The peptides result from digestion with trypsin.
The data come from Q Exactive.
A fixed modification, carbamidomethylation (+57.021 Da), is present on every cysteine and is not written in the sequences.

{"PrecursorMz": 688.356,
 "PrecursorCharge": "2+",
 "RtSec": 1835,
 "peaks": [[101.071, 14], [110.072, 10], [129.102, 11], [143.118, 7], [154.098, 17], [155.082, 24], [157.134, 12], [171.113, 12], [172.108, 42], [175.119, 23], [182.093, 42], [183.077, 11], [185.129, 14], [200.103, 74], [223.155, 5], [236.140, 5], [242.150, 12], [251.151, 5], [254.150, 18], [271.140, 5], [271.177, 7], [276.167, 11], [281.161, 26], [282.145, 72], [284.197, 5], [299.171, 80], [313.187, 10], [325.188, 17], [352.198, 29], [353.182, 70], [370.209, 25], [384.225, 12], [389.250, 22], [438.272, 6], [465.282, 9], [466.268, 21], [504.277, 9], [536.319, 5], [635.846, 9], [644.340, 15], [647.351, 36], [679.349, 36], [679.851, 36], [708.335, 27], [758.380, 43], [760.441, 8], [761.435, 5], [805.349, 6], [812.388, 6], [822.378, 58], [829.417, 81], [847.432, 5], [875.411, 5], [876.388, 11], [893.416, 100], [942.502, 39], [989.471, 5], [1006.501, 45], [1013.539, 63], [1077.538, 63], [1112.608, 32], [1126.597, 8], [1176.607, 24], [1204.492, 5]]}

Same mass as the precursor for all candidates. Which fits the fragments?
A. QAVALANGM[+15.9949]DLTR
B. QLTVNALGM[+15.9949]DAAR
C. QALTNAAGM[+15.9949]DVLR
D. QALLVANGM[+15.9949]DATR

(A)

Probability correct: 99%
Ion assignments:
y1: 175.119
y2: 276.167
y3: 389.250
y4: 504.277
y6: 708.335
y7: 822.378
y8: 893.416
y9: 1006.501
y10: 1077.538
y11: 1176.607
b2: 200.103
b3: 299.171
b4: 370.209
y6-CH4SO: 644.340
y7-CH4SO: 758.380
y7-NH3: 805.349
y8-CH4SO: 829.417
y8-H2O: 875.411
y8-NH3: 876.388
y9-CH4SO: 942.502
y9-NH3: 989.471
y10-CH4SO: 1013.539
y11-CH4SO: 1112.608
b2-H2O: 182.093
b2-NH3: 183.077
b3-H2O: 281.161
b3-NH3: 282.145
b4-H2O: 352.198
b4-NH3: 353.182
b5-H2O: 465.282
b5-NH3: 466.268
b6-H2O: 536.319
a1: 101.071
a2: 172.108
a3: 271.177
p-H2O^2+: 679.349
int. AV-CO: 143.118
int. AL-CO: 157.134
int. AV: 171.113
int. AL: 185.129
int. AVA: 242.150
int. VAL: 284.197
p-H2O^2+ iso1: 679.851